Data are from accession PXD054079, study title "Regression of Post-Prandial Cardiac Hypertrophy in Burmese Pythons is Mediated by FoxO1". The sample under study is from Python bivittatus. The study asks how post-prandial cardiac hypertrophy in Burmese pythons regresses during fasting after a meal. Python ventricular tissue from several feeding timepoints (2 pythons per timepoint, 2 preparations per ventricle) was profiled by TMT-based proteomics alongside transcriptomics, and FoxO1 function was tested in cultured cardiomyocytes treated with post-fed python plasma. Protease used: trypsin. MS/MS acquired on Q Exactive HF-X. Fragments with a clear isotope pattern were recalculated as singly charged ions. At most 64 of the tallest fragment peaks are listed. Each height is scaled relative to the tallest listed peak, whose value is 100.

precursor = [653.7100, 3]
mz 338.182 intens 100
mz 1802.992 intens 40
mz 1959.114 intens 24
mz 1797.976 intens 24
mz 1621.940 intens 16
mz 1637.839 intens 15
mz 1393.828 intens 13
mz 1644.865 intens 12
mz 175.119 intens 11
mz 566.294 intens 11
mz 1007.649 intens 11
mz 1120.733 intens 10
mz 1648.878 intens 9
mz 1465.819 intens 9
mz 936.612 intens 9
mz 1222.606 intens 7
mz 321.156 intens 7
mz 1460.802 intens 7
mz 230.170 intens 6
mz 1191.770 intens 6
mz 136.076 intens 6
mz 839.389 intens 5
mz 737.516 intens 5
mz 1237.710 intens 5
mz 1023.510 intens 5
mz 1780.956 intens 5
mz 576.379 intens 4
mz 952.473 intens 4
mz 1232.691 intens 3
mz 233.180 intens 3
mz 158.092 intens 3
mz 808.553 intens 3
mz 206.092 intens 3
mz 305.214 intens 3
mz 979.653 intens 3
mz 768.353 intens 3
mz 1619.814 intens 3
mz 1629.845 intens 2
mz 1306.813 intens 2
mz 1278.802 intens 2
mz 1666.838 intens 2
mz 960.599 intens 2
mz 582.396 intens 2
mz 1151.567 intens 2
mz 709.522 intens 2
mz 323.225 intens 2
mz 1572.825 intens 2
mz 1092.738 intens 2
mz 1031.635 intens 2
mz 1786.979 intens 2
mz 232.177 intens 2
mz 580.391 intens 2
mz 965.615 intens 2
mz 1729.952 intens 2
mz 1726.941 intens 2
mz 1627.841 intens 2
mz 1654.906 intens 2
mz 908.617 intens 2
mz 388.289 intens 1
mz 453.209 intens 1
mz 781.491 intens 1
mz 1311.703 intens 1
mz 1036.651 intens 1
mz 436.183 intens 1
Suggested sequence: [+304.2071]-K[+304.2071]AQALASDIDYR (confident)
Mods: a TMTpro tag on the N-terminus and a TMTpro tag on K1
Molecular formula: C74[13C]14H145N19[15N]4O26
Calculated monoisotopic mass: 1958.1082 Da
Mass error: -0.0 ppm
Matched intensity: 60%
Protein match: Nebulin-related-anchoring protein (NRAP, A0A9F2R2M4)
Neutral mass: 1958.108 Da
Explained peaks: 136.08 [Y immonium] | 158.09 [y1-NH3] | 175.12 [y1] | 305.21 [intact tag] | 321.16 [y2-NH3] | 338.18 [y2] | 436.18 [y3-NH3] | 453.21 [y3] | 566.29 [y4] | 709.52 [a1] | 737.52 [b1] | 768.35 [y6] | 808.55 [b2] | 839.39 [y7] | 908.62 [a3] | 936.61 [b3] | 952.47 [y8] | 979.65 [a4] | 1007.65 [b4] | 1023.51 [y9] | 1092.74 [a5] | 1120.73 [b5] | 1151.57 [y10] | 1191.77 [b6] | 1222.61 [y11] | 1278.80 [b7] | 1393.83 [b8] | 1621.94 [b10] | 1959.11 [precursor]